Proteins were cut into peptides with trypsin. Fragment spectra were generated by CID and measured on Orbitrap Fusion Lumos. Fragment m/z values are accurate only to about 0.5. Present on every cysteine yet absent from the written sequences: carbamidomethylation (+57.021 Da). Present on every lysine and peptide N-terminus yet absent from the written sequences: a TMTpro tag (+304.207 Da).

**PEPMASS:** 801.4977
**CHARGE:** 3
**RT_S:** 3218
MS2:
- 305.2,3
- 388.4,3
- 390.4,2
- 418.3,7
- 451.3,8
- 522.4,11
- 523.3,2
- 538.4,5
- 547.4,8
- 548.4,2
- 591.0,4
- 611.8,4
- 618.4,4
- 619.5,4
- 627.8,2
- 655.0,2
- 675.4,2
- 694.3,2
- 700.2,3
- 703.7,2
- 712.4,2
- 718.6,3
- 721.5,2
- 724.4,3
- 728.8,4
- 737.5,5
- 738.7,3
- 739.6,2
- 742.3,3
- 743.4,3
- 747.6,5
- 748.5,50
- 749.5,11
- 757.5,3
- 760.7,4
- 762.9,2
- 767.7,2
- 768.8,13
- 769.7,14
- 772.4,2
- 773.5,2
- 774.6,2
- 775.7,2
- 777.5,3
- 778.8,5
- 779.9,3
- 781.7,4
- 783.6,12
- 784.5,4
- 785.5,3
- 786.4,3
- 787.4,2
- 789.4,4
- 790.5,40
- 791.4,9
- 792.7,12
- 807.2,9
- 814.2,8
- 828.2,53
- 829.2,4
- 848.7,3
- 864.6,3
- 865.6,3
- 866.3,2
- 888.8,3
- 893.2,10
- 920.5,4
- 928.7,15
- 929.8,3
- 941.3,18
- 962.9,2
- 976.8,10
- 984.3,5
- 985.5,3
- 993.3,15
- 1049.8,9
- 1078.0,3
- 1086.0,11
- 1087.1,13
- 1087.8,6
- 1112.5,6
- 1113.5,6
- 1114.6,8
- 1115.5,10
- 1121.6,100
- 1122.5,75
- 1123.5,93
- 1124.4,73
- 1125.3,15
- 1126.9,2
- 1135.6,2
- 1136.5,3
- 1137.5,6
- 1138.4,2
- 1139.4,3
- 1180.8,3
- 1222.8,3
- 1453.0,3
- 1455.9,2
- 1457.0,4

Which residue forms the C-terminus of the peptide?
K, lysine.

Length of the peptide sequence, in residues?
Peptide length = 11 residues.

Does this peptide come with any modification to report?
Nope.

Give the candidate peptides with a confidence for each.
#1 LEAGDKKPEAK (99%)

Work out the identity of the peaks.
390.4 a1; 418.3 b1; 451.3 y1; 522.4 y2; 523.3 y2 iso1; 547.4 b2; 548.4 b2 iso1; 591.0 y5^2; 618.4 b3; 675.4 b4; 748.5 y4; 749.5 y4 iso1; 790.5 b5; 791.4 b5 iso1; 807.2 y6^2; 828.2 b7^2; 864.6 y7^2; 893.2 y8^2; 928.7 y9^2; 941.3 b9^2; 976.8 b10^2; 993.3 y10^2; 1180.8 y5; 1222.8 b6

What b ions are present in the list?
b1, b2, b3, b4, b5, b6, b7, b9 and b10.

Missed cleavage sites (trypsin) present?
Yes, 1: after K6.

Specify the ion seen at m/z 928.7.
mz=928.7; ion=y9^2; description=the last 9 residues (AGDKKPEAK), charge 2+

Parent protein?
NADH dehydrogenase [ubiquinone] iron-sulfur protein 3, mitochondrial (Ndufs3, D3ZG43), residues 335 to 345.